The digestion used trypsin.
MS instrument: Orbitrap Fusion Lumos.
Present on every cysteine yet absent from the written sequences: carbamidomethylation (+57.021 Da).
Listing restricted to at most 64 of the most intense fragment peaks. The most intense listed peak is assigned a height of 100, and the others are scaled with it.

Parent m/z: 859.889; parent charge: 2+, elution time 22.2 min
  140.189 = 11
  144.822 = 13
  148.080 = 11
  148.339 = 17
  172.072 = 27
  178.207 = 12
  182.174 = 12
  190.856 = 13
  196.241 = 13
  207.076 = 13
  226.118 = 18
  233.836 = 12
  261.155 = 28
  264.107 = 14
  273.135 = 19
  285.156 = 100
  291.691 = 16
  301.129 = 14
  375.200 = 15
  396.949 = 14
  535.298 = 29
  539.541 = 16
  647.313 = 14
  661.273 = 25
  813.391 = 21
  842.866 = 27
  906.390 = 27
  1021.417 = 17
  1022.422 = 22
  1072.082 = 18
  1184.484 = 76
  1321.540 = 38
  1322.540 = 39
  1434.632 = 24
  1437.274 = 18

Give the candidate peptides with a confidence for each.
NGLIHYDSGDNSANNK
ID confidence: 0.99
Other contenders: none in contention

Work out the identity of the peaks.
| m/z | ion |
|---|---|
| 172.072 | b2 |
| 261.155 | y2 |
| 273.135 | int(HY-28) |
| 285.156 | b3 |
| 301.129 | int(HY) |
| 375.200 | y3 |
| 535.298 | b5 |
| 647.313 | y6 |
| 661.273 | y12^2+ |
| 813.391 | b7 |
| 906.390 | y9 |
| 1021.417 | y10 |
| 1184.484 | y11 |
| 1321.540 | y12 |
| 1322.540 | y12 iso1 |
| 1434.632 | y13 |